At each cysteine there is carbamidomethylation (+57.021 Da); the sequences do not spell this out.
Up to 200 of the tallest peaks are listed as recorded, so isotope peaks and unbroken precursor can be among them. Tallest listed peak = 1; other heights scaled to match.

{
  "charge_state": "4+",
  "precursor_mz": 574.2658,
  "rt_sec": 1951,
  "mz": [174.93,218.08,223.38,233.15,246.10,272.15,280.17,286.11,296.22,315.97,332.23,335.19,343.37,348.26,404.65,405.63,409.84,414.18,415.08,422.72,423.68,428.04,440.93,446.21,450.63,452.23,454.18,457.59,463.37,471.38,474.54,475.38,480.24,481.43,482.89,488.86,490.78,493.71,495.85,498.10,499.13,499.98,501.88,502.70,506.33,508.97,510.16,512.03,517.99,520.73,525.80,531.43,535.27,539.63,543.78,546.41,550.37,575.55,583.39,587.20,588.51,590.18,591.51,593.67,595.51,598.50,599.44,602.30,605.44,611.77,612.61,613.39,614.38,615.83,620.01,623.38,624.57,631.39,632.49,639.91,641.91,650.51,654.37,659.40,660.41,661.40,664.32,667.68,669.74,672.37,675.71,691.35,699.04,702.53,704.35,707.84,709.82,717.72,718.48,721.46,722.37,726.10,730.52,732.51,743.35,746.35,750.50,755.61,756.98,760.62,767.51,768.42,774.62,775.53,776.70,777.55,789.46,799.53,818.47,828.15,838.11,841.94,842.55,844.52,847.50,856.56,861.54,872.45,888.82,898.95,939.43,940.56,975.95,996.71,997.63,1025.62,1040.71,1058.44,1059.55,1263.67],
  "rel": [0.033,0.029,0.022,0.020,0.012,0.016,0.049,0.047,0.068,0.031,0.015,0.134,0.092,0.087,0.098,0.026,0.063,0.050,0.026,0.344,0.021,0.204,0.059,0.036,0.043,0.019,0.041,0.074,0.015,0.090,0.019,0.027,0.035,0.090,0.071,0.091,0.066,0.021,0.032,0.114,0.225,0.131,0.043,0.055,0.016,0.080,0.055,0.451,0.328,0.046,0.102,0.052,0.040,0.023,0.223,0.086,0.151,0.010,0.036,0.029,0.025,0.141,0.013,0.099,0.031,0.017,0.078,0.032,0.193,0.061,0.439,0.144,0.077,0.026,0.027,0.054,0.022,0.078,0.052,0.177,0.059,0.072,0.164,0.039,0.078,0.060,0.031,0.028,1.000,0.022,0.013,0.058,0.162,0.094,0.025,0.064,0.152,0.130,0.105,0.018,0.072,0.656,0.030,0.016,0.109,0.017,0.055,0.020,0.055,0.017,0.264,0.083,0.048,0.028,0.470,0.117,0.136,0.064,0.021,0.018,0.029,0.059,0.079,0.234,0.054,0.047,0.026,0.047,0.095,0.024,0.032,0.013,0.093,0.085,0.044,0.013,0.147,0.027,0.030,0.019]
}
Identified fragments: 335.19 [y2]; 422.72 [y6^2]; 428.04 [b11^3]; 498.10 [y3]; 517.99 [b14^3]; 605.44 [b10^2]; 612.61 [y4]; 639.91 [y11-H2O^2]; 654.37 [b17^3]; 669.74 [b12^2]; 726.10 [b13^2]; 730.52 [y12^2]; 743.35 [y5]; 767.51 [b14-H2O^2]; 776.70 [b14^2]; 844.52 [y6]
Candidate: HQKTPENYPNAGLTMNYCR - 0.99
Monoisotopic mass: 2293.0368 Da | Mass error: -1.2 ppm | Share of listed intensity explained: 40% | Protein: Plasminogen (PLG, P00747) | Residues: 409-427 | Taxon: Homo sapiens | Precursor neutral mass: 2293.034 Da | Stretches of unproven order: H1-N7, Y8-N10, C18-R19

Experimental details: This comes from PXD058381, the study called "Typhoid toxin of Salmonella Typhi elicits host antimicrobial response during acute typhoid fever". Organism(s): Homo sapiens. Experimental condition: material: blood plasma, immunodepleted of 14 abundant proteins. Proteolytic enzyme: trypsin. Acquisition details: instrument LTQ Orbitrap Elite, fragmentation CID. Expect fragment mass errors of up to 0.5 m/z.